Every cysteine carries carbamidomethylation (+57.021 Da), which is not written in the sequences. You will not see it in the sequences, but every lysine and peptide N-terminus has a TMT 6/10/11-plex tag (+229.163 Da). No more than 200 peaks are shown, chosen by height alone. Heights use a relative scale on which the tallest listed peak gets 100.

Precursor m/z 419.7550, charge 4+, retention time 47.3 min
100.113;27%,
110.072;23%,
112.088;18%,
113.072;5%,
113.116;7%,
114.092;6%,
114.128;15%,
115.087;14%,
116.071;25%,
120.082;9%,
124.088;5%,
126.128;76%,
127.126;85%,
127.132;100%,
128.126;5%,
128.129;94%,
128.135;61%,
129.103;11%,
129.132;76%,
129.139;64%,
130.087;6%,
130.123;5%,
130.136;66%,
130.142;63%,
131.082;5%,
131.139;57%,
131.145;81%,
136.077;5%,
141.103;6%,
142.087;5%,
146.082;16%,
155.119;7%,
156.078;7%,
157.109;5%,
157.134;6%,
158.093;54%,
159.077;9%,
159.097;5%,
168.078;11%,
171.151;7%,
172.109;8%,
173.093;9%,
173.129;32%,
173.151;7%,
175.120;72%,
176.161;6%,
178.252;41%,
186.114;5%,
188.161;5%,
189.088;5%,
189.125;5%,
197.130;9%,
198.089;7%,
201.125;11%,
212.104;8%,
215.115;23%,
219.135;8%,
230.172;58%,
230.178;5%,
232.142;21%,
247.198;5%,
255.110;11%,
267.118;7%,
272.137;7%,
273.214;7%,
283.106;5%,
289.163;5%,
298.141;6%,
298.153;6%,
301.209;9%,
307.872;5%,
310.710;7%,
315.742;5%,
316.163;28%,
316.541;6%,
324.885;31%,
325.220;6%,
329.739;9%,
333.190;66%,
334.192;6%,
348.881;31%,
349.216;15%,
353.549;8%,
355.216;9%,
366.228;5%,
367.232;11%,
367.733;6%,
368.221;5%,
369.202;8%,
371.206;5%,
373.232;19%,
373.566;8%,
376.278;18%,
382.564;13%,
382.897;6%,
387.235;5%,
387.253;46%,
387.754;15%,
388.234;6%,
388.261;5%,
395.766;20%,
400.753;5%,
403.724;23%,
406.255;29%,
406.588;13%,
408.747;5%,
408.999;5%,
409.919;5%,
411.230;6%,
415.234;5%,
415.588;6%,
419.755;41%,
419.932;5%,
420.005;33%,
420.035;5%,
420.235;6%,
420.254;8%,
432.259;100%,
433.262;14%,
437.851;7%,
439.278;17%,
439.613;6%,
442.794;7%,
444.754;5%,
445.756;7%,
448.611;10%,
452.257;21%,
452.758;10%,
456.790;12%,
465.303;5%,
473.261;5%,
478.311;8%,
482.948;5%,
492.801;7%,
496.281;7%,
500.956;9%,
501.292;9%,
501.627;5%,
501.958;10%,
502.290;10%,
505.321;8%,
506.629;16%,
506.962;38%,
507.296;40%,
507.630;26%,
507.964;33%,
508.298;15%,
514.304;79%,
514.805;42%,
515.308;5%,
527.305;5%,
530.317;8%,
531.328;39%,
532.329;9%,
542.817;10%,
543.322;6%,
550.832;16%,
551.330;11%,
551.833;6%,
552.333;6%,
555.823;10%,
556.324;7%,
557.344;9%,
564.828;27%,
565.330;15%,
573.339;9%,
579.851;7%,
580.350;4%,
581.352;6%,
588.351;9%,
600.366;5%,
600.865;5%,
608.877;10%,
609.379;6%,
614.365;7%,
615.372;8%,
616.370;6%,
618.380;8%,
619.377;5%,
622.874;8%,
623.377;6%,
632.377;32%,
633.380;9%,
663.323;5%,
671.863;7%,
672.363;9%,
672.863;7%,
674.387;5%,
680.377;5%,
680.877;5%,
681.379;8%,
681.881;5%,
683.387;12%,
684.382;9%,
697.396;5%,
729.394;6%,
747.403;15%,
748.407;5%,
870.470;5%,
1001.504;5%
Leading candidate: AKDRDTVVTGR 99%
Modifications: only the fixed ones
Matched intensity: 60%
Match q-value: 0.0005
Source protein: Probable nitronate monooxygenase (Dhaf_3819, B8FRS5)
Position in protein: 214-224
Protein's organism: Desulfitobacterium hafniense
Measured neutral mass: 1674.991 Da
Order taken from the database: none
What each peak is:
  112.088 imm(R-NH3)
  126.128 reporter
  127.126 reporter
  127.132 reporter
  128.126 reporter
  128.129 reporter
  128.135 reporter
  129.132 reporter
  129.139 reporter
  130.136 reporter
  130.142 reporter
  131.082 internal TG-CO
  131.139 reporter
  131.145 reporter
  157.109 y1-H2O
  158.093 y1-NH3
  159.077 internal TG
  159.097 y1-NH3 iso1
  173.129 internal TV-CO
  175.120 y1
  201.125 internal TV
  215.115 y2-NH3
  230.172 whole tag
  232.142 y2
  272.137 internal DR
  273.214 a1
  301.209 b1
  316.163 y3-NH3
  329.739 b2^2
  333.190 y3
  334.192 y3 iso1
  348.881 b5^3
  349.216 b5^3 iso1
  382.564 b6^3
  382.897 b6^3 iso1
  387.253 b3^2
  387.754 b3^2 iso1
  415.234 y4-NH3
  415.588 b7^3
  419.755 prec^4
  420.005 prec^4 iso1
  420.254 prec^4 iso2
  432.259 y4
  433.262 y4 iso1
  448.611 b8^3
  452.257 y8^2
  452.758 y8^2 iso1
  456.790 b4-NH3^2
  465.303 b4^2
  514.304 y5-NH3
  515.308 y5-NH3 iso1
  531.328 y5
  532.329 y5 iso1
  564.828 b6-NH3^2
  565.330 b6-NH3^2 iso1
  573.339 b6^2
  614.365 y6-H2O
  622.874 b7^2
  623.377 b7^2 iso1
  632.377 y6
  633.380 y6 iso1
  729.394 y7-H2O
  747.403 y7
  748.407 y7 iso1
  1001.504 y9-NH3

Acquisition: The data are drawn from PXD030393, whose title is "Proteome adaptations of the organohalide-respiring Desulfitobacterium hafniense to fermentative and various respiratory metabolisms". This one is from Desulfitobacterium hafniense DCB-2. Conditions of this sample: strain: DCB-2; material: cells; extract: OFF-Gel peptide fraction; fraction: 12. Proteins were digested with trypsin. Precursors were fragmented using HCD; instrument: Orbitrap Fusion Lumos.